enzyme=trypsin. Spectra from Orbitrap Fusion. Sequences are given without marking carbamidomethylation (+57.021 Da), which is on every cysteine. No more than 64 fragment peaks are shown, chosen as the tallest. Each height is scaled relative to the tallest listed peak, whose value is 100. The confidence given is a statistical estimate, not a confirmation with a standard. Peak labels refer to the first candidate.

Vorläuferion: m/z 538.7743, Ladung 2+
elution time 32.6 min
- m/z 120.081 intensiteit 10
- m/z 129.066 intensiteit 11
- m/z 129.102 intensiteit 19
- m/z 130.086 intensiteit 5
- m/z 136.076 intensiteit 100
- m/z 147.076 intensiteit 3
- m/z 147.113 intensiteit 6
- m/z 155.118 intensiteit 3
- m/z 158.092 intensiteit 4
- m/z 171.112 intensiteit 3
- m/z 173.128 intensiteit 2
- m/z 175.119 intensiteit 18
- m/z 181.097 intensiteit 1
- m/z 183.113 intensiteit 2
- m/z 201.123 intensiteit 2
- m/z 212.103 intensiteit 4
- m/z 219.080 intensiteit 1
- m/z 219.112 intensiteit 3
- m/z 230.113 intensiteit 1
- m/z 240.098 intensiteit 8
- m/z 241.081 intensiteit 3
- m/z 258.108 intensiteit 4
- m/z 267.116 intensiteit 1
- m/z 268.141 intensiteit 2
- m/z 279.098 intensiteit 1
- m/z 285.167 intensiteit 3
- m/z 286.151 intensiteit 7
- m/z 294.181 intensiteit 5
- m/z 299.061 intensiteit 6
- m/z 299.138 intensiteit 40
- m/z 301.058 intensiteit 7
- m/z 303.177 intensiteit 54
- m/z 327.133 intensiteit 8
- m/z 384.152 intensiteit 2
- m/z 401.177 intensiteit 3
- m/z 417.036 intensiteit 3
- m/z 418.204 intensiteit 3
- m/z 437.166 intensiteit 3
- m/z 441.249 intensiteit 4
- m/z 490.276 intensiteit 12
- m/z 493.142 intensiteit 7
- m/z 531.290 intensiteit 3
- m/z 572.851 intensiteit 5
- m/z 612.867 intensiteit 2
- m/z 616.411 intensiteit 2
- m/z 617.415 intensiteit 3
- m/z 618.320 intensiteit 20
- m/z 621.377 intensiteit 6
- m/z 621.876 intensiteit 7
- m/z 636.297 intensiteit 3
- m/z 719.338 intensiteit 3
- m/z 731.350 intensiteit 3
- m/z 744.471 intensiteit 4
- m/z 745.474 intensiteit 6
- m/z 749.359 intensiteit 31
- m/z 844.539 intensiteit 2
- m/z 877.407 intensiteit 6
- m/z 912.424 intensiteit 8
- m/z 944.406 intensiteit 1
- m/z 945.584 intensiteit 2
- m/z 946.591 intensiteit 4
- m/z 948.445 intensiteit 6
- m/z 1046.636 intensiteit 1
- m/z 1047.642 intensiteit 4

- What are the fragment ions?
  147.113	y1+
294.181	y2+
441.249	y3+
719.338	y5+
877.407	y7+
948.445	y8+
636.297	b6+
129.102	y1-H2O+
130.086	y1-NH3+
183.113	b2-NH3+
912.424	b8-H2O+
212.103	ASA-H2O internal
230.113	ASA internal
437.166	SAYD internal
120.081	immonium F
136.076	immonium Y

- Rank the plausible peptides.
  KASAYDFFK (prob. 0.99)

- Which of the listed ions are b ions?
  b6.

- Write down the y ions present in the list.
  y1, y2, y3, y5, y7 and y8.

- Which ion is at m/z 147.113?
  The peak at m/z 147.113 is assigned to y1+, which represents the last residue (K), charge 1+.

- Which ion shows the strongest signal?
  m/z 136.076 is assigned as immonium Y, that is, the immonium ion of tyrosine.